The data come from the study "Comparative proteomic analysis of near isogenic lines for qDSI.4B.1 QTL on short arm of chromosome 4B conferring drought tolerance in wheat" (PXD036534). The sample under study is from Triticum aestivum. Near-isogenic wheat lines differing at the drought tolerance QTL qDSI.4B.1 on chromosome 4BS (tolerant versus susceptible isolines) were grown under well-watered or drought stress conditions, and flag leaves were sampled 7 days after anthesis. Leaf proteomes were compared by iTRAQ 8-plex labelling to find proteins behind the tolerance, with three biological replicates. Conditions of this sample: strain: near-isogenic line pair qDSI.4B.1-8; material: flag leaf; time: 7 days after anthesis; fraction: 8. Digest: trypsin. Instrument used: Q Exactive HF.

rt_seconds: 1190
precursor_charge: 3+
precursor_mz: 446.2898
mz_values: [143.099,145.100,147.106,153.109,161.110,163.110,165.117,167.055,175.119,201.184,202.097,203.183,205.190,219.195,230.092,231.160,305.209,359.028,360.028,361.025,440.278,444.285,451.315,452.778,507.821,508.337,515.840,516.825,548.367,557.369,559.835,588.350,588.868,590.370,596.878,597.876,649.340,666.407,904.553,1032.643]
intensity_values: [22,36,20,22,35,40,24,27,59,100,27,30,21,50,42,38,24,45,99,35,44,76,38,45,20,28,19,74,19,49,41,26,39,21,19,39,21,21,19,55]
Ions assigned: 451.315 (y1 +K(+304.21)), 508.337 (y2 +G), 666.407 (y4 +SA), 231.160 (b1^2 +(+304.21)-R), 557.369 (b2-NH3), 440.278 (precursor-H2O^3)
Likeliest peptide: (+304.21)-RLPSAGK(+304.21), 0.90
Mods: an iTRAQ 8-plex tag on the N-terminus and an iTRAQ 8-plex tag on K7 | Molecular formula: C45[13C]14H105N17[15N]2O15 | Intensity explained: 14% | Cleavages seen: 4 of 6 | Precursor neutral mass: 1335.848 Da | Order taken from the database: L2-P3, S4-A5